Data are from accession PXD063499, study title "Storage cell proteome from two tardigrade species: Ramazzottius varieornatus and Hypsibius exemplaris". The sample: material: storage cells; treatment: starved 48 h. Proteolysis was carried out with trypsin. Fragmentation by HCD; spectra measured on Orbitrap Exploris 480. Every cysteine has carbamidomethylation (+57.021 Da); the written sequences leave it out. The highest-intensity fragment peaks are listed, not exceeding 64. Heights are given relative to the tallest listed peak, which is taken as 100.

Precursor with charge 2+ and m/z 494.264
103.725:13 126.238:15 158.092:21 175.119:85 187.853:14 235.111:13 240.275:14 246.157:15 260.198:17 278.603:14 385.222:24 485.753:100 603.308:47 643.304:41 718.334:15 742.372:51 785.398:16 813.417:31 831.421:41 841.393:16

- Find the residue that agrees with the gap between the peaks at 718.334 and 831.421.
  Observed difference: 113.087. Matching residue: leucine or isoleucine (L/I). Residue mass: 113.084.

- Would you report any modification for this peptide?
  No reportable modification.

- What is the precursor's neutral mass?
  986.513 Da. Working: subtract the proton mass 1.00728 from the m/z, then multiply by 2.

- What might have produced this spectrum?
  * RLDEEVAR [99%]

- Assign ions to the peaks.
  175.119 (y1), 246.157 (y2), 603.308 (y5), 718.334 (y6), 831.421 (y7), 385.222 (b3), 643.304 (b5), 742.372 (b6), 813.417 (b7), 158.092 (y1-NH3), 485.753 (precursor-NH3++)

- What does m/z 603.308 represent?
  m/z 603.308 = y5; the last 5 residues (EEVAR), charge 1+.

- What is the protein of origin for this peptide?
  Adenosylhomocysteinase (RvY_08656-1, A0A1D1VC70, Ramazzottius varieornatus), residues 406 to 413; number of other genes with the same peptide: 1.

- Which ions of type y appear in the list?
  y1, y2, y5, y6 and y7.